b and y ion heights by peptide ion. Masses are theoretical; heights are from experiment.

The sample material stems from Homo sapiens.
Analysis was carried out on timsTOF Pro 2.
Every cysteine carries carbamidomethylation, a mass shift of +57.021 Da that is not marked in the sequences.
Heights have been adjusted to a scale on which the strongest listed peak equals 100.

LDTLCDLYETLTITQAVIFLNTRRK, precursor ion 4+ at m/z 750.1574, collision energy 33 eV
229.118 12 b2,
303.214 8 y2,
330.166 15 b3,
394.248 13 y6^2,
443.250 8 b4,
524.325 19 y8^2,
573.859 12 y9^2,
603.281 14 b5,
609.378 24 y10^2,
673.407 54 y11^2,
674.406 10 y5,
718.308 9 b6,
723.931 53 y12^2,
780.473 46 y13^2,
830.996 100 y14^2,
831.392 15 b7,
887.539 20 y15^2,
938.062 25 y16^2,
994.455 19 b8,
1002.584 24 y17^2,
1084.115 11 y18^2,
1123.498 9 b9,
1140.657 15 y19^2,
1198.171 12 y20^2,
1224.545 9 b10,
1278.186 1 y21^2,
1345.806 3 y11,
1438.677 7 b12

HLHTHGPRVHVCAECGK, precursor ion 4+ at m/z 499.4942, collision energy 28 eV
251.150 72 b2,
362.641 100 y6^2,
364.165 43 y3,
412.175 72 y7^2,
468.749 72 b8^2,
493.208 56 y4,
564.245 52 y5,
586.813 67 b10^2,
626.316 48 b5,
636.347 60 b11^2,
685.327 89 y12^2,
724.275 37 y6,
751.881 60 b13^2,
804.380 62 y14^2,
816.402 16 b14^2,
960.403 32 y8

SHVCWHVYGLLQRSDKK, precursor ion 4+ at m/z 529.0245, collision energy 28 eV
225.098 100 b2,
275.208 61 y2,
324.167 65 b3,
404.171 85 b6^2,
477.267 14 y4,
484.197 41 b4,
494.301 89 y8^2,
522.812 76 y9^2,
604.343 81 y10^2,
653.878 59 y11^2,
670.277 61 b5,
722.407 85 y12^2,
807.336 41 b6,
874.510 46 y7,
1044.616 40 y9

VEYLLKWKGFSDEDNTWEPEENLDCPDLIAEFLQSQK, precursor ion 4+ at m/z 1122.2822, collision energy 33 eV
362.203 85 y3,
475.751 38 y8^2,
490.262 49 y4,
532.293 59 y9^2,
603.346 50 y5,
694.875 100 y12^2,
750.414 48 y6,
774.890 99 y13^2,
879.457 49 y7,
888.945 50 y15^2,
950.494 57 y8,
1056.507 69 b17^2,
1063.578 80 y9,
1121.029 51 b18^2,
1123.536 75 y19^2,
1176.662 49 y10,
1298.598 39 b21^2,
1355.619 21 b22^2,
1548.773 26 y13,
1549.690 41 b25^2,
1663.800 33 y14

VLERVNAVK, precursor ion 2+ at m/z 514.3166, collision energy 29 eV
431.261 56 y4,
498.303 44 b4,
686.431 40 y6,
711.415 100 b6,
782.452 96 b7,
815.473 36 y7,
881.520 83 b8,
928.557 27 y8

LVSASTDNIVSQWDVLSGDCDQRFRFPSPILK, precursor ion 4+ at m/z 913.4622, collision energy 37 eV
213.160 100 b2,
300.192 55 b3,
371.229 95 b4,
458.261 74 b5,
470.334 54 y4,
559.309 34 b6,
674.336 19 b7,
694.912 36 y11^2,
788.378 39 b8,
832.440 33 y13^2,
901.463 38 b9,
918.465 45 y15^2,
1000.531 37 b10,
1218.610 39 y20^2,
1282.639 27 y21^2,
1326.155 44 y22^2,
1375.690 45 y23^2,
1432.232 34 y24^2

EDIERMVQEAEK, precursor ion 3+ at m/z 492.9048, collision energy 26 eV
276.155 54 y2,
347.193 50 y3,
476.235 59 y4,
487.203 77 b4,
495.755 66 y8^2,
560.277 100 y9^2,
604.294 91 y5,
616.819 71 y10^2,
643.305 46 b5,
674.332 85 y11^2,
703.362 59 y6,
774.345 57 b6,
834.403 33 y7

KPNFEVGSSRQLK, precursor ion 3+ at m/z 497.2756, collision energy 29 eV
359.714 34 y6^2,
388.225 79 y7^2,
437.759 79 y8^2,
487.266 48 b4,
502.280 81 y9^2,
575.814 63 y10^2,
615.815 51 b11^2,
616.309 91 b5,
631.389 47 y5,
632.836 25 y11^2,
672.357 41 b12^2,
681.362 100 y12^2,
715.377 35 b6,
775.442 94 y7,
874.510 57 y8,
1003.553 45 y9,
1150.621 39 y10,
1264.664 14 y11

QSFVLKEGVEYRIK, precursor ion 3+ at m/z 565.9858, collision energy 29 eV
260.197 22 y2,
290.184 21 y4^2,
363.166 21 b3,
432.751 13 y7^2,
445.243 21 b8^2,
494.777 12 b9^2,
497.272 26 y8^2,
561.319 38 y9^2,
575.319 24 b5,
579.361 31 y4,
617.861 62 y10^2,
667.396 35 y11^2,
708.404 100 y5,
740.930 61 y12^2,
784.446 16 y13^2,
807.472 4 y6,
864.494 38 y7,
889.478 11 b8,
993.536 18 y8

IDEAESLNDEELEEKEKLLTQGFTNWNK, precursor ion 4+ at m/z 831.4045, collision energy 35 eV
358.161 71 b3,
429.198 94 b4,
447.235 72 y3,
548.265 100 y9^2,
558.241 40 b5,
645.273 39 b6,
758.357 22 b7,
789.917 60 y13^2,
866.416 40 y7,
872.400 94 b8,
983.007 66 y16^2,
1039.549 82 y17^2,
1058.002 17 b18^2,
1168.592 55 y19^2,
1283.127 59 y21^2

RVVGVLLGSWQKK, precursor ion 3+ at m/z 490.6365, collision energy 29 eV
256.177 25 b2,
275.208 16 y2,
355.245 12 b3,
403.266 8 y3,
412.267 41 b4,
480.287 30 y8^2,
511.335 100 b5,
589.346 5 y4,
624.419 92 b6,
676.378 13 y5,
733.399 88 y6,
737.503 20 b7,
794.525 15 b8,
846.483 27 y7,
959.567 6 y8

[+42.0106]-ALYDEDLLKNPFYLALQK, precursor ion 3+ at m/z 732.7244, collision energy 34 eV
227.139 66 b2,
388.255 55 y3,
390.202 47 b3,
459.293 5 y4,
490.284 86 y8^2,
572.377 53 y5,
611.353 37 y10^2,
634.272 30 b5,
657.832 47 b11^2,
667.895 46 y11^2,
724.437 57 y12^2,
735.440 58 y6,
749.299 24 b6,
781.951 73 y13^2,
846.472 30 y14^2,
862.383 30 b7,
882.508 33 y7,
903.985 100 y15^2,
975.467 46 b8,
979.561 46 y8,
985.517 90 y16^2,
1042.059 30 y17^2,
1093.604 26 y9,
1103.562 25 b9,
1217.605 37 b10

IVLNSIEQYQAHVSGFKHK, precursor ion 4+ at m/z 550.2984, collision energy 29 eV
213.160 52 b2,
284.172 31 y2,
326.244 28 b3,
412.267 33 y3,
440.287 27 b4,
505.780 35 y9^2,
527.319 42 b5,
569.809 45 y10^2,
640.403 9 b6,
651.341 100 y11^2,
703.389 21 y6,
715.370 69 y12^2,
769.445 30 b7,
779.892 9 y13^2,
802.457 31 y7,
836.434 40 y14^2,
879.950 22 y15^2,
936.971 22 y16^2,
939.516 24 y8,
1010.553 15 y9,
1558.776 9 y13

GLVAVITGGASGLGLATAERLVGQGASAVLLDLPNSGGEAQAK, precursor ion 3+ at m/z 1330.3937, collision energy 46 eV
417.246 59 y4,
440.287 49 b5,
546.288 53 y5,
553.371 50 b6,
603.310 52 y6,
654.419 61 b7,
660.331 52 y7,
711.440 45 b8,
747.363 20 y8,
768.461 43 b9,
839.499 51 b10,
899.471 53 y19^2,
926.531 85 b11,
958.459 100 y10,
963.500 52 y20^2,
983.552 34 b12,
992.011 66 y21^2,
1004.083 59 b22^2,
1041.545 53 y22^2,
1071.543 52 y11,
1096.624 30 b24^2,
1096.636 16 b13,
1153.658 45 b14,
1160.653 53 b26^2,
1186.570 53 y12,
1204.169 60 b27^2,
1240.659 49 y25^2,
1289.222 53 b29^2,
1299.654 72 y13,
1326.701 6 y27^2,
1337.779 52 b16,
1345.764 40 b30^2,
1402.306 81 b31^2,
1412.738 26 y14,
1447.273 74 y30^2,
1459.819 48 b32^2,
1511.806 66 y15,
1516.361 57 b33^2,
1639.871 55 y35^2,
1665.425 53 b36^2,
1668.381 30 y36^2,
1669.875 31 y17